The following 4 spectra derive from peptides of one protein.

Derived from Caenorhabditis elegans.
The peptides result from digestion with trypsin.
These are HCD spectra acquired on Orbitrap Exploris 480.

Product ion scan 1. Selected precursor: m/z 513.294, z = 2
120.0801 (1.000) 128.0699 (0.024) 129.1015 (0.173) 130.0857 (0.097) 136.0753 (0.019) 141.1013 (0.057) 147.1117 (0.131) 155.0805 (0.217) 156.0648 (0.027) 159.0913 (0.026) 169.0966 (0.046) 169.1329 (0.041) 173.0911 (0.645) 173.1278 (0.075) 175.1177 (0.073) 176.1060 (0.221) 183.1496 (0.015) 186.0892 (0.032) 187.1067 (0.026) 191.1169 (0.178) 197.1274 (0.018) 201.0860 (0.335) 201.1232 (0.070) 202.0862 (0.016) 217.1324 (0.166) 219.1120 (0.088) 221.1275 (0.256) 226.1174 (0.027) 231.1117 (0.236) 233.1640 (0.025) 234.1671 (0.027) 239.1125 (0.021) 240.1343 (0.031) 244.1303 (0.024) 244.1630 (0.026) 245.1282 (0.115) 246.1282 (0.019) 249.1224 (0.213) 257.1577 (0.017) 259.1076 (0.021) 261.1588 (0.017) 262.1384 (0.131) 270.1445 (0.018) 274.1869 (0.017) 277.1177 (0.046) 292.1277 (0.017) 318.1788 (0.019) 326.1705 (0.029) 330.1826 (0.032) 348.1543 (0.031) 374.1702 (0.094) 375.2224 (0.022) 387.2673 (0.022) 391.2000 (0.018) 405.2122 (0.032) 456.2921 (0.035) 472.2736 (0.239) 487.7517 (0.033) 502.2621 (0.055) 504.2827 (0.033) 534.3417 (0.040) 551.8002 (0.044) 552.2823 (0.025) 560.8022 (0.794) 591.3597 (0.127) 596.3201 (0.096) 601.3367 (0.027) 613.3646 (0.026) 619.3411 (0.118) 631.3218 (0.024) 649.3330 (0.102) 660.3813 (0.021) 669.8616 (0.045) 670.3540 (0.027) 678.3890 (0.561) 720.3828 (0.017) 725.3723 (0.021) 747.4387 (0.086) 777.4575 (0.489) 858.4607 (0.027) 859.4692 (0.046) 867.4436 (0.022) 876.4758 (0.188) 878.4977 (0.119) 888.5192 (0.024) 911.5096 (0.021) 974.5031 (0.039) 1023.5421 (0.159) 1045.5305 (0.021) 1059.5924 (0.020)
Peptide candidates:
1. FTVSGFIVR [0.99]
Fragment annotation: immonium F at 120.0801, y1+ at 175.1177, a2+ at 221.1275, b2-H2O+ at 231.1117, b2+ at 249.1224, y2-NH3+ at 257.1577, y2+ at 274.1869, internal SGF at 292.1277, internal GFI at 318.1788, b3-H2O+ at 330.1826, y3+ at 387.2673, internal SGFI at 405.2122, precursor-H2O++ at 504.2827, y4+ at 534.3417, y5+ at 591.3597, y6-H2O+ at 660.3813, y6+ at 678.3890, y7+ at 777.4575, y8+ at 878.4977

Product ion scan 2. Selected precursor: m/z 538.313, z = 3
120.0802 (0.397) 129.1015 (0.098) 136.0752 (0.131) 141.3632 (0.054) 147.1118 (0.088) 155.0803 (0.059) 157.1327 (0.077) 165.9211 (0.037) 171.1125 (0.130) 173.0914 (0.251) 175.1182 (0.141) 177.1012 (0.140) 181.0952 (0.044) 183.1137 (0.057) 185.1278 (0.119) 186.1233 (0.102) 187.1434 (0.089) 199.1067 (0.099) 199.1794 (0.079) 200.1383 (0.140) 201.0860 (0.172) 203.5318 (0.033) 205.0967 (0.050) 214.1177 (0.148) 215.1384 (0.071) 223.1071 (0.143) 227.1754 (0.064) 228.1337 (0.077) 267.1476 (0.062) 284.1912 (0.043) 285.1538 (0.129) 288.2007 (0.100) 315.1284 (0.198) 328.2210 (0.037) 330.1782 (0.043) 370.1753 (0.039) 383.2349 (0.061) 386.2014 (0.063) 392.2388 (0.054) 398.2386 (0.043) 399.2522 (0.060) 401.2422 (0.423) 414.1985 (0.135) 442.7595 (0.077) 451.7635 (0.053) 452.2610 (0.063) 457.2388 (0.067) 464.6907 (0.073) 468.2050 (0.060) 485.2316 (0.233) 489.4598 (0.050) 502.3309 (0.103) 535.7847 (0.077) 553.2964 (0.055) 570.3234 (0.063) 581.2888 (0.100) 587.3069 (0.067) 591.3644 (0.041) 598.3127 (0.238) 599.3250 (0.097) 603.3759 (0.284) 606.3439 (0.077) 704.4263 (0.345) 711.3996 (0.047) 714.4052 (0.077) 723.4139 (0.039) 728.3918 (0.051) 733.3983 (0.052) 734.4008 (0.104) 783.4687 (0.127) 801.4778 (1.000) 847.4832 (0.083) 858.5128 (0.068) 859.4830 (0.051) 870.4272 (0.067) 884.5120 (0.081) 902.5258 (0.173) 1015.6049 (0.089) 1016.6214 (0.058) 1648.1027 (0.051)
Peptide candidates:
1. AENVAIITPTTTILR [0.99]
Fragment annotation: internal AI-CO at 157.1327, internal VA at 171.1125, a2+ at 173.0914, y1+ at 175.1182, internal TP-H2O at 181.0952, internal AI at 185.1278, internal NV-CO at 186.1233, internal IT-CO at 187.1434, internal TP at 199.1067, internal II-CO at 199.1794, b2+ at 201.0860, internal NV at 214.1177, internal IT at 215.1384, internal II at 227.1754, internal NVA at 285.1538, y2+ at 288.2007, b3+ at 315.1284, internal IIT at 328.2210, a4+ at 386.2014, y7-H2O++ at 392.2388, internal NVAI at 398.2386, y7++ at 401.2422, b4+ at 414.1985, y8-H2O++ at 442.7595, y8++ at 451.7635, a5+ at 457.2388, b5-NH3+ at 468.2050, b5+ at 485.2316, y4+ at 502.3309, a6+ at 570.3234, b6-NH3+ at 581.2888, y11-H2O++ at 591.3644, b6+ at 598.3127, y5+ at 603.3759, y6+ at 704.4263, b7+ at 711.3996, y7-H2O+ at 783.4687, y7+ at 801.4778, y8-H2O+ at 884.5120, y8+ at 902.5258, y9+ at 1015.6049

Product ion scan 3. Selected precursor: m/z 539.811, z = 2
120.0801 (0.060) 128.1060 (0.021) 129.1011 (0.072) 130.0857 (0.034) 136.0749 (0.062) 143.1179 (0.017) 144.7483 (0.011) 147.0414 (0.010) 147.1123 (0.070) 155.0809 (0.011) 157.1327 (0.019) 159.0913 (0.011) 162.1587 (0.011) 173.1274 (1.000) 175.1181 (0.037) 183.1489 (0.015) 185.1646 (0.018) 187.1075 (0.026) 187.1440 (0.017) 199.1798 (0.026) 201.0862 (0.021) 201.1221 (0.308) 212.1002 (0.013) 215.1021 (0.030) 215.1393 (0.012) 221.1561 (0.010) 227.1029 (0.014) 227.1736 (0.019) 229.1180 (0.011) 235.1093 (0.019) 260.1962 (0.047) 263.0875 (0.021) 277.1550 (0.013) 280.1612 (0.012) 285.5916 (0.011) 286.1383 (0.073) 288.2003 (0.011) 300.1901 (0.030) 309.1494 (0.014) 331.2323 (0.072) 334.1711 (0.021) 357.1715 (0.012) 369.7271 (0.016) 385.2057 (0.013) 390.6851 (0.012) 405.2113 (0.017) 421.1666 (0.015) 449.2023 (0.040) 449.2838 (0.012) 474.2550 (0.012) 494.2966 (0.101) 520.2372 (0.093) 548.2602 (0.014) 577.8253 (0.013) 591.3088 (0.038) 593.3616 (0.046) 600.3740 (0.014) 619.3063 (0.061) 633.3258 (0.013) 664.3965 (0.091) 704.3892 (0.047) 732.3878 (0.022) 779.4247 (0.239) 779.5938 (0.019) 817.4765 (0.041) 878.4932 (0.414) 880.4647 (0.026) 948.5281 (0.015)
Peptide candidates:
1. SIVDAVYAIK [0.99]
Fragment annotation: y1-H2O+ at 129.1011, y1-NH3+ at 130.0857, immonium Y at 136.0749, y1+ at 147.1123, a2+ at 173.1274, internal VD-CO at 187.1075, b2+ at 201.1221, internal VD at 215.1021, y2+ at 260.1962, internal VDA at 286.1383, b3+ at 300.1901, y3+ at 331.2323, internal VDAV at 385.2057, internal AVYA at 405.2113, internal DAVY at 449.2023, y4+ at 494.2966, y5+ at 593.3616, y6+ at 664.3965, y7+ at 779.4247, y8+ at 878.4932

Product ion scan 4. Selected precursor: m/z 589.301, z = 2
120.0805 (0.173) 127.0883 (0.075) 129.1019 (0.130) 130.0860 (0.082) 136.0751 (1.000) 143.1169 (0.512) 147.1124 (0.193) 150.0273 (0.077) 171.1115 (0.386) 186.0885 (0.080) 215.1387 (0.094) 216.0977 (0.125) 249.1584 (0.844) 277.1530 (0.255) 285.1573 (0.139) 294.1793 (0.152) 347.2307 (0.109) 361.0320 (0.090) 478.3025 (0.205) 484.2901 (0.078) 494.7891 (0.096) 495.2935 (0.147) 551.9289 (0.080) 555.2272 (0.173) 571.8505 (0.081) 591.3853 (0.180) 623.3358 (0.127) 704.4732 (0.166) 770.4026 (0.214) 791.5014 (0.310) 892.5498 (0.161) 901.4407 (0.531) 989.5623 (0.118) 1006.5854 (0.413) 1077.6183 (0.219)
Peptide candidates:
1. YIMFFEVTK [0.99]
Fragment annotation: immonium F at 120.0805, y1-H2O+ at 129.1019, y1-NH3+ at 130.0860, immonium Y at 136.0751, y1+ at 147.1124, a2+ at 249.1584, b2+ at 277.1530, y3+ at 347.2307, internal MFFE at 555.2272, y5+ at 623.3358, y6+ at 770.4026, y7+ at 901.4407

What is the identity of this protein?
SH3 domain-containing protein (pix-1, Q21430).

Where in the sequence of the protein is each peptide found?
YIMFFEVTK (323-331), FTVSGFIVR (341-349), AENVAIITPTTTILR (387-401), SIVDAVYAIK (581-590).

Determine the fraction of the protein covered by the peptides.
43 of 646 residues covered (7%).